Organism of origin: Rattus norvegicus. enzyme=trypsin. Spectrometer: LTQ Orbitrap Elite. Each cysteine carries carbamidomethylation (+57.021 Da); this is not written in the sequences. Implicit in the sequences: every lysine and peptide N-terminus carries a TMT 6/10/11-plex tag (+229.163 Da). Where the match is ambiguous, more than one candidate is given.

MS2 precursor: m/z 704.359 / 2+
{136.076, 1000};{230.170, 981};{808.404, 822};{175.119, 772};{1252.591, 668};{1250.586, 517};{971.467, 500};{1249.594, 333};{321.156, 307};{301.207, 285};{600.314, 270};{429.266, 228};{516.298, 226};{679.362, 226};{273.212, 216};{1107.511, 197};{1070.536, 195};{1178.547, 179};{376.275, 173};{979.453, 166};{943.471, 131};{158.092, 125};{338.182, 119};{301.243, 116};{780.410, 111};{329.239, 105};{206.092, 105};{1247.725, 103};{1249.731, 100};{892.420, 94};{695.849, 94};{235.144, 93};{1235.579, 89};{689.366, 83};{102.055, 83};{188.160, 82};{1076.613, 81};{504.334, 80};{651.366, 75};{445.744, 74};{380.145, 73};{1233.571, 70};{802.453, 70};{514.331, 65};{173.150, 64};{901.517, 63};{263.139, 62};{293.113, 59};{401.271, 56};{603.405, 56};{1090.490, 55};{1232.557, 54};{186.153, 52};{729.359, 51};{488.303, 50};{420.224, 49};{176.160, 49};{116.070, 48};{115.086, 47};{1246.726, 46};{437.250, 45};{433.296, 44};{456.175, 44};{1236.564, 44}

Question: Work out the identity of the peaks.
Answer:
m/z 102.055: imm. E
m/z 136.076: imm. Y
m/z 158.092: y1-NH3
m/z 175.119: y1
m/z 230.170: cleaved tag
m/z 235.144: int. YV-CO
m/z 263.139: int. YV
m/z 273.212: a1
m/z 293.113: int. YE
m/z 301.207: b1
m/z 321.156: y2-NH3
m/z 338.182: y2
m/z 380.145: int. SYE
m/z 401.271: a2
m/z 420.224: y3-NH3
m/z 429.266: b2
m/z 437.250: y3
m/z 456.175: int. YEY
m/z 488.303: a3
m/z 516.298: b3
m/z 600.314: y4
m/z 651.366: a4
m/z 679.362: b4
m/z 695.849: precursor-NH3^2
m/z 729.359: y5
m/z 780.410: a5
m/z 808.404: b5
m/z 892.420: y6
m/z 943.471: a6
m/z 971.467: b6
m/z 979.453: y7
m/z 1070.536: b7
m/z 1090.490: y8-NH3
m/z 1107.511: y8

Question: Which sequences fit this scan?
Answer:
1) AQSYEYVYR [99%]

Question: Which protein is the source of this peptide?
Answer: Acetoacetyl-CoA synthetase (Aacs, Q9JMI1), residues 416 to 424.

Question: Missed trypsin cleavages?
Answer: It has none.

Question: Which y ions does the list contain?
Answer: y1, y2, y3, y4, y5, y6, y7 and y8.

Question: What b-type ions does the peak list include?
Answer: b1, b2, b3, b4, b5, b6 and b7.